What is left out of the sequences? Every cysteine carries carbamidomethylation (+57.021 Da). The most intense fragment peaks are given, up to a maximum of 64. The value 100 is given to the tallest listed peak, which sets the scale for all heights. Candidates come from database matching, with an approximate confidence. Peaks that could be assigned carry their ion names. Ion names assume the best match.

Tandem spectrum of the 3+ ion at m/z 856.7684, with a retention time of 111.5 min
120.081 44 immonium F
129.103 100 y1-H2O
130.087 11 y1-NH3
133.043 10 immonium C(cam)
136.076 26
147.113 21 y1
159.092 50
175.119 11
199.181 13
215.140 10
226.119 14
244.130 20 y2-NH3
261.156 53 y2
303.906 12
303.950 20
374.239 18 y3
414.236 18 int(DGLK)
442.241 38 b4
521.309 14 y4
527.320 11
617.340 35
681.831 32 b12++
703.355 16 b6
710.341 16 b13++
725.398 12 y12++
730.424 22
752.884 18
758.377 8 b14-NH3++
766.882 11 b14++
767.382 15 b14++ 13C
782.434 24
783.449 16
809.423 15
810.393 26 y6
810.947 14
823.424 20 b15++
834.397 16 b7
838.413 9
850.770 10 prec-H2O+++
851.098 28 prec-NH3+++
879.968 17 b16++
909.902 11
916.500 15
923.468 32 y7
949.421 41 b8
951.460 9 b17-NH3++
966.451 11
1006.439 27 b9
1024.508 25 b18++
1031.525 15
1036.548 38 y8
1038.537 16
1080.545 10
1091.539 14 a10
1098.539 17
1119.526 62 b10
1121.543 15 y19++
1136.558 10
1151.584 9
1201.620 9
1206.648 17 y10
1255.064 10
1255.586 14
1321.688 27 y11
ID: RIGN[Deamidated]NFMDGLKDGIILCEFINK
Estimated probability: 0.95
Mods: deamidation on N4 | Calculated monoisotopic mass: 2567.2876 Da | Mass error: -1.7 ppm | Share of listed intensity explained: 65% | Backbone bonds with an ion: 17 of 21 | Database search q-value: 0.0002 | Source protein: Calponin-1 (Cnn1, Q08091) | Protein positions: 45-66 | Taxon: Mus musculus | Neutral mass: 2567.283 Da

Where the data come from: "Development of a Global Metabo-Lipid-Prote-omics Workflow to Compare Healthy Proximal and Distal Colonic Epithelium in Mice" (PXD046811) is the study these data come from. Source organism: Mus musculus. Conditions of this sample: genotype: wild type; health: healthy. Cleavage enzyme: trypsin. Data were collected with HCD fragmentation on Q Exactive HF-X.